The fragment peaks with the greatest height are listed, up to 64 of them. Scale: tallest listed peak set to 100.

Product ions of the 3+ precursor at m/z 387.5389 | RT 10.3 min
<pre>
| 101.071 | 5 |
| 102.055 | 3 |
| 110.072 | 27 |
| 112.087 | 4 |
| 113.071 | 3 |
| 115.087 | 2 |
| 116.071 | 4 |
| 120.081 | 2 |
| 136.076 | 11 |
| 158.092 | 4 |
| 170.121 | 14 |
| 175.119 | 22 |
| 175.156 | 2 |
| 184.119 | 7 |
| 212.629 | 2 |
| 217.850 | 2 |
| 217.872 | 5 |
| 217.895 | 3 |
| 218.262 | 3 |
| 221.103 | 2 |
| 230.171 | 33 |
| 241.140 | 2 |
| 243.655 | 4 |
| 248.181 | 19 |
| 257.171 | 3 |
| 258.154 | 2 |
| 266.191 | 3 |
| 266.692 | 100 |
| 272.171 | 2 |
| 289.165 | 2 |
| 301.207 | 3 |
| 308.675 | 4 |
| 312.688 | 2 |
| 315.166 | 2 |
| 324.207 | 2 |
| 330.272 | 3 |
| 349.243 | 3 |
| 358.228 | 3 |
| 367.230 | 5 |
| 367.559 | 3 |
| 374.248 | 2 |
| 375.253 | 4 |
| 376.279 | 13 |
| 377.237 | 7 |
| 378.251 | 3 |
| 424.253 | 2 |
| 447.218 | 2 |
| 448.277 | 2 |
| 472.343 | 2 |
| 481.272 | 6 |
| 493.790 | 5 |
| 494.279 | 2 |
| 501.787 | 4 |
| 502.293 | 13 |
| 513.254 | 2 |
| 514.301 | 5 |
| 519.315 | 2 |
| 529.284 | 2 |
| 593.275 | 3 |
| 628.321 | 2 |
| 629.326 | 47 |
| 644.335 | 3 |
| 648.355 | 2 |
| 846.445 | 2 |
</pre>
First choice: (tmt)-AFAESHNR
How sure: 0.90
Formula: C47[13C]4H78N15[15N]O15 | Calculated mass: 1159.5937 Da | Precursor mass error: +1.0 ppm | Share of listed intensity explained: 24% | Backbone bonds with an ion: 6 of 7 | Taxon: Rattus norvegicus | Measured neutral mass: 1159.595 Da
Fragment assignments: Imm-E (102.06), Imm-H (110.07), Imm-R-NH3 (112.09), Imm-F (120.08), y(1)-NH3 (158.09), y(1) (175.12), intact tag (230.17), y(2) (289.17), b(1) (301.21), b(2) (448.28), y(4) (513.25), b(3) (519.32), b(4) (648.36)

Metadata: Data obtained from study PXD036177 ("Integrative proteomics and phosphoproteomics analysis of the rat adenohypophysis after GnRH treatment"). Species sampled: Rattus norvegicus. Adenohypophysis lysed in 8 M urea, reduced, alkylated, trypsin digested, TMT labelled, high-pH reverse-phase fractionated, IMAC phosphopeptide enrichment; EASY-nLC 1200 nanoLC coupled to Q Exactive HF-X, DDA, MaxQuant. Experimental condition: material: adenohypophysis; multiplexed conditions: negative control and GnRH (gonadorelin) treated. Cleavage enzyme: trypsin. Fragmentation was carried out by HCD.